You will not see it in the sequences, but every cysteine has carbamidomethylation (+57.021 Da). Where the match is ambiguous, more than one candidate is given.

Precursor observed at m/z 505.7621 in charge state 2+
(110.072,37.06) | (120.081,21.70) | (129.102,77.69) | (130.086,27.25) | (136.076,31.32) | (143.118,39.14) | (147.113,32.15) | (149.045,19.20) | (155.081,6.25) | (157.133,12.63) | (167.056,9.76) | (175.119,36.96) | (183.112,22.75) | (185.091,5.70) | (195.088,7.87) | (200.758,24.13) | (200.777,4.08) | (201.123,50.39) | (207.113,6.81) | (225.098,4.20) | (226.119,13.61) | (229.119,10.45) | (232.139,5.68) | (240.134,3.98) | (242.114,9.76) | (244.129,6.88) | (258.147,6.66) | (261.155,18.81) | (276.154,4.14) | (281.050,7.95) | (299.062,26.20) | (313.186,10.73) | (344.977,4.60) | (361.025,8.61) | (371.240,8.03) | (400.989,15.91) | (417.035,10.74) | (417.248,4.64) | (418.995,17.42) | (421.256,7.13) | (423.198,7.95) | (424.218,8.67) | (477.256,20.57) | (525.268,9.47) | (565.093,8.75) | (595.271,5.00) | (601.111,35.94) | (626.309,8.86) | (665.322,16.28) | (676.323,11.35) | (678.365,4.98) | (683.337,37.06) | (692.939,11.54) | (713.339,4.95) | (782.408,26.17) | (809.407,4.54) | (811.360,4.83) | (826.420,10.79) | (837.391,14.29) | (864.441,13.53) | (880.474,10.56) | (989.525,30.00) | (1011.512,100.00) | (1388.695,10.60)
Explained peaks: 147.113 -> y1, 261.155 -> y2, 424.218 -> y3, 525.268 -> y4, 626.309 -> y5, 683.337 -> y6, 782.408 -> y7, 229.119 -> b2, 129.102 -> y1-H2O, 130.086 -> y1-NH3, 244.129 -> y2-NH3, 665.322 -> y6-H2O, 864.441 -> y8-NH3, 201.123 -> a2, 240.134 -> int(VGT-H2O), 258.147 -> int(VGT), 136.076 -> imm(Y)
Assignment: EVVGTTYNK
Estimated confidence: secure, 99%
Modifications: none | Formula: C44H71N11O16 | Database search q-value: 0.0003 | Taxon: Apis mellifera | Precursor neutral mass: 1009.510 Da

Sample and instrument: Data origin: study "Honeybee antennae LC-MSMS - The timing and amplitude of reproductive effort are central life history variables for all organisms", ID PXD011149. The sample was obtained from Apis mellifera. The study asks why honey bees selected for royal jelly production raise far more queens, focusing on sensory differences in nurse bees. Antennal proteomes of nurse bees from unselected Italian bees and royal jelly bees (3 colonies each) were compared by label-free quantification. Proteins were proteolysed with trypsin. Data acquired on Q Exactive.